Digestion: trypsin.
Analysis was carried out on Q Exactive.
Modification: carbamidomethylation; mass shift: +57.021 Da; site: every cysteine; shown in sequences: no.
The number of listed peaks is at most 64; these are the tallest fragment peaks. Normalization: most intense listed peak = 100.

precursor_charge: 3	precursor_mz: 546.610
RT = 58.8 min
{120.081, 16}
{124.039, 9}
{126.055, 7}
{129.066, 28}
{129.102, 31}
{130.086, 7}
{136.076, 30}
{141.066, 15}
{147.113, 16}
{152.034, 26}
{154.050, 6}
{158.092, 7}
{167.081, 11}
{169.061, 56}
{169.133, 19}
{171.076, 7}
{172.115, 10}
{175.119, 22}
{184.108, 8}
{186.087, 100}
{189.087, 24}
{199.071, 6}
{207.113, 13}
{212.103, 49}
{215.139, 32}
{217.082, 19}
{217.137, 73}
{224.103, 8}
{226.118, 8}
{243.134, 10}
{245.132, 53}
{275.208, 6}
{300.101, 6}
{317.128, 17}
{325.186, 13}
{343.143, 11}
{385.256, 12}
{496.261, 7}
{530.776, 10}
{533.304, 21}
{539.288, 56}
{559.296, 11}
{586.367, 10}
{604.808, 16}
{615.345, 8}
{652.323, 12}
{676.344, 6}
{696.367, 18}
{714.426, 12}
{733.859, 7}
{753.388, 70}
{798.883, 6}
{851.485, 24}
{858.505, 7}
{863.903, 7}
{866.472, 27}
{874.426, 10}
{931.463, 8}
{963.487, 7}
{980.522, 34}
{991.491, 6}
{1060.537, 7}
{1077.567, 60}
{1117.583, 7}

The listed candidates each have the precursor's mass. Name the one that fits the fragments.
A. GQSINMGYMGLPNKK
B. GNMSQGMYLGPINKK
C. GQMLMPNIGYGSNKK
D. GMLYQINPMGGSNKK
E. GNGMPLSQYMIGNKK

Candidate C, GQMLMPNIGYGSNKK.

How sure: secure, 99%
Labelled peaks: b2 at 186.09; internal ML-CO at 217.14; y7 at 753.39; y10 at 1077.57; y10 2+ at 539.29; b2-NH3 at 169.06; internal ML at 245.13; internal PN at 212.10; y9 at 980.52; y1-H2O at 129.10; imm Y at 136.08; y8 at 866.47; y5 at 533.30; y6 at 696.37; b3 at 317.13; y11 2+ at 604.81; y1 at 147.11; internal PNI at 325.19; internal MPN at 343.14; y10-NH3 2+ at 530.78; internal PN-CO at 184.11; y10-NH3 at 1060.54; y9-NH3 at 963.49; y1-NH3 at 130.09; a2 at 158.09; b3-NH3 at 300.10; y2 at 275.21